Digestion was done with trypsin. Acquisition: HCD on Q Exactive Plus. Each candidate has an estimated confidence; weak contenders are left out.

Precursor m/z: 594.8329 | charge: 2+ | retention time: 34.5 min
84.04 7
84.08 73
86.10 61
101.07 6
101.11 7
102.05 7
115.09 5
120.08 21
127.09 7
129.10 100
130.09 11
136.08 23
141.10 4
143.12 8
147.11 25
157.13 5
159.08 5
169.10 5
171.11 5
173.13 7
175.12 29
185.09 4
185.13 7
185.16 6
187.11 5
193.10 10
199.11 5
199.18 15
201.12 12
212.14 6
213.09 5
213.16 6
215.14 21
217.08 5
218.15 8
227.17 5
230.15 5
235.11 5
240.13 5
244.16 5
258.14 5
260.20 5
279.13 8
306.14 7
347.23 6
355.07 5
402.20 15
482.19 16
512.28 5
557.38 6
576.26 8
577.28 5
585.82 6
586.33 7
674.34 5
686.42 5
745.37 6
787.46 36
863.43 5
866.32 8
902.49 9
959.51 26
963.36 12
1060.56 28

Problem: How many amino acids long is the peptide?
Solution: 11 amino acid residues.

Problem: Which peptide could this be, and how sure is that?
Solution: KTGDTEVVLAR - 0.99

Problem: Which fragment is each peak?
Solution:
m/z 175.12: y1
m/z 557.38: y5
m/z 686.42: y6
m/z 787.46: y7
m/z 902.49: y8
m/z 959.51: y9
m/z 1060.56: y10
m/z 230.15: b2
m/z 402.20: b4
m/z 212.14: b2-H2O
m/z 101.11: a1
m/z 84.04: imm E-H2O
m/z 84.08: imm K-NH3
m/z 86.10: imm L/I
m/z 102.05: imm E

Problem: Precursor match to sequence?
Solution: Computed m/z 594.8328, giving +0.2 ppm error.